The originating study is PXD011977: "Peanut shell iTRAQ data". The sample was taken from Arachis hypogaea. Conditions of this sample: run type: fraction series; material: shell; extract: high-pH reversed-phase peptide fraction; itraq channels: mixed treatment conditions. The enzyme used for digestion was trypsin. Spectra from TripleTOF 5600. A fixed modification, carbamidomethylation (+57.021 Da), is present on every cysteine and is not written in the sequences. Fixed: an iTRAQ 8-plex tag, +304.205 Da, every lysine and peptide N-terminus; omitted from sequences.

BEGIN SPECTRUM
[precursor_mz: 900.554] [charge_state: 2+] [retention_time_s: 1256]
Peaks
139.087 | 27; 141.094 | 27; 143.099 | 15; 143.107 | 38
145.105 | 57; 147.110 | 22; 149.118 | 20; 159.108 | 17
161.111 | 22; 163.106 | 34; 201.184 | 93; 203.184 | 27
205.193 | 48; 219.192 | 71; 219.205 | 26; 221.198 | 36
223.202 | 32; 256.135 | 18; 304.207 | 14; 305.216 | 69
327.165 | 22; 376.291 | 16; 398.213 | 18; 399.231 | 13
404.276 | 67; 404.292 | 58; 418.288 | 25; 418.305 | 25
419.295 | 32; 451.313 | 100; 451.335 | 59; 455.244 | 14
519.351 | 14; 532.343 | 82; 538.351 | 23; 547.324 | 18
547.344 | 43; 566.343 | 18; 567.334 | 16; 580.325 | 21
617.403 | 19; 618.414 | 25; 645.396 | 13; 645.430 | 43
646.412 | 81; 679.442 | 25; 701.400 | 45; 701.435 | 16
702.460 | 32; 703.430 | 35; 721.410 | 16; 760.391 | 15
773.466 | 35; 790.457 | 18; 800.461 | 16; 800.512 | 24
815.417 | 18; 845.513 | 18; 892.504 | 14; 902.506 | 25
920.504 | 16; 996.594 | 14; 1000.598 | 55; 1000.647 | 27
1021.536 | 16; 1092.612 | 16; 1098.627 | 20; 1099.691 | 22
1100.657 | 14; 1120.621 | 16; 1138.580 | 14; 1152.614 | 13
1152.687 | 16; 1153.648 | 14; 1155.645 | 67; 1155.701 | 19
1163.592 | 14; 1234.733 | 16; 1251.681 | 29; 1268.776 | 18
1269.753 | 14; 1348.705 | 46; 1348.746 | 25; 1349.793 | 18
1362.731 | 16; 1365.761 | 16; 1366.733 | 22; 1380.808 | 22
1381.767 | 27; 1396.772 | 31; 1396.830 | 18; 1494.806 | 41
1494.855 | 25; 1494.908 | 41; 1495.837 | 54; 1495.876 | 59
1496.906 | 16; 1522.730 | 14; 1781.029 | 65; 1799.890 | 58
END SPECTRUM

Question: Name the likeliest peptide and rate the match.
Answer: VQIGAQVVYSK - 99%

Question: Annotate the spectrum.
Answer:
* 305.216 = tag ion
* 376.291 = a1
* 404.276 = b1
* 451.313 = y1
* 532.343 = b2
* 538.351 = y2
* 645.430 = b3
* 701.400 = y3
* 1000.598 = b7
* 1098.627 = y7
* 1099.691 = b8
* 1155.645 = y8
* 1268.776 = y9
* 1349.793 = b10
* 1396.830 = y10

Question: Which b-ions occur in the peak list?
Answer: b1, b2, b3, b7, b8 and b10.

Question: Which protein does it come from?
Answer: 20 kDa chaperonin, chloroplastic (Ahy_B03g065281, A0A445A189), residues 142 to 152; the same sequence is also encoded elsewhere (other genes: 1).